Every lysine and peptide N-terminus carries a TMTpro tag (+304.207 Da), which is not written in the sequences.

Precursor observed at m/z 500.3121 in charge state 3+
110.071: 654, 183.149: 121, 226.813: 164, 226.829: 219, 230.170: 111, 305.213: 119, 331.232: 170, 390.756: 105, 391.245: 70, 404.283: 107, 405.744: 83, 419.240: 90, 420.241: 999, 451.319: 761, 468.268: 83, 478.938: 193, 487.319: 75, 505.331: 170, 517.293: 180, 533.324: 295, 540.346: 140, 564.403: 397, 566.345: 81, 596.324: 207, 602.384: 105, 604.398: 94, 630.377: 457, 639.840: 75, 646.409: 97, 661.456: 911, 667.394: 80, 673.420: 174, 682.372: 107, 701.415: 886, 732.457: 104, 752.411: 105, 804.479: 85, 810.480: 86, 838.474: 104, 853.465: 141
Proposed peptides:
#1 DPLAHPLK	confident, 99%
Mods: only the fixed ones | Elemental formula: C57[13C]14H117N13[15N]4O17 | Monoisotopic mass: 1497.9164 Da | Mass error: -1.3 ppm | Matched intensity: 69% | Backbone bonds with an ion: 7 of 7 | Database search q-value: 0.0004 | Measured neutral mass: 1497.914 Da
Peak annotations:
110.07 imm H
305.21 intact tag
331.23 y3++
391.25 y4-NH3++
419.24 internal-PLAH
420.24 b1
451.32 y1
468.27 b6++
517.29 b2
540.35 y7++
564.40 y2
602.38 a3
630.38 b3
661.46 y3
673.42 a4
701.42 b4
810.48 a5
838.47 b5

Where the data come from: Digested with trypsin. The spectra were recorded on Orbitrap Fusion Lumos.